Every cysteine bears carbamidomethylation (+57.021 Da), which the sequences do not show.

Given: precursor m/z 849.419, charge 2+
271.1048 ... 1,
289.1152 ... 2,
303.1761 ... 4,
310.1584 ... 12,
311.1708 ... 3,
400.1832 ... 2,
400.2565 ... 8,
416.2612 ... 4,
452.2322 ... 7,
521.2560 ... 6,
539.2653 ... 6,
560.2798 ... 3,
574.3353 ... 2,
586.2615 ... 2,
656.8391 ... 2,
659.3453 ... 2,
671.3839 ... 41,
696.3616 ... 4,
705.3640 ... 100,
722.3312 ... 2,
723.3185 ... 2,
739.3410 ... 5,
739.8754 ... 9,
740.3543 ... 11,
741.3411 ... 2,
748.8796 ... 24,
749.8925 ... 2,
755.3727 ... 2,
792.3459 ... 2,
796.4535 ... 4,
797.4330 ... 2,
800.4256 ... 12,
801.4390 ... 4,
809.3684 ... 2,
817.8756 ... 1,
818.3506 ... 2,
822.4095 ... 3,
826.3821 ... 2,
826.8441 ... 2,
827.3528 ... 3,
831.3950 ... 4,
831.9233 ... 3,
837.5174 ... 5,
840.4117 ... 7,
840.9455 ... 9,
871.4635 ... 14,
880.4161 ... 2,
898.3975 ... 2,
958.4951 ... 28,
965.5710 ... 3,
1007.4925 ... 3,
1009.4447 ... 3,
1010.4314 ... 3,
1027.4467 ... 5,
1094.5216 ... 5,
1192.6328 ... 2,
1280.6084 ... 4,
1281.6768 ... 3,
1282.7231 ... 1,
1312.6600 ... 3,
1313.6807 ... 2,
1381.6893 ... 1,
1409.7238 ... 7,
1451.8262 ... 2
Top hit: SNSPK(+226.08)SAEPSALQR
Certainty: 90%
Alternatives: none
Modifications: biotinylation on K5; Molecular formula: C70H116N22O25S; Theoretical neutral mass: 1696.8203 Da; Matched intensity: 72%; Cleavages seen: 10 of 13; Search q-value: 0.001; Organism: Myxococcus xanthus; Measured neutral mass: 1696.823 Da; Stretches of unproven order: S1-N2, S10-A11, Q13-R14
Matched peaks: 271.1048 (b3-H2O); 289.1152 (b3); 303.1761 (y2); 416.2612 (y3); 452.2322 (PK(+226.08) internal); 521.2560 (SPK(+226.08)-H2O internal); 539.2653 (SPK(+226.08) internal); 574.3353 (y5); 656.8391 (y10^2+); 671.3839 (y6); 696.3616 (y11-H2O^2+); 705.3640 (y11^2+); 722.3312 (b5-H2O); 723.3185 (b5-NH3); 739.3410 (PK(+226.08)SAE internal); 739.8754 (y12-H2O^2+); 748.8796 (y12^2+); 800.4256 (y7); 809.3684 (b6-H2O); 840.4117 (prec-H2O^2+); 871.4635 (y8); 898.3975 (b7); 958.4951 (y9); 1009.4447 (b8-H2O); 1010.4314 (b8-NH3); 1027.4467 (b8); 1312.6600 (y10); 1409.7238 (y11)

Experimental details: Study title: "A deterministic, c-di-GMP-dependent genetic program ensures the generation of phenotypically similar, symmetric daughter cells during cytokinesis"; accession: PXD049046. Biological source: Myxococcus xanthus. Sample details: material: cells; treatment: biotin 100 µM and cephalexin 35 µg/ml; time: 4 h; medium: 1% CTT liquid medium; extract: streptavidin enrichment of biotinylated proteins, on-bead tryptic digest. Proteins were proteolysed with trypsin. MS instrument: Orbitrap Exploris 480 | fragmentation: HCD.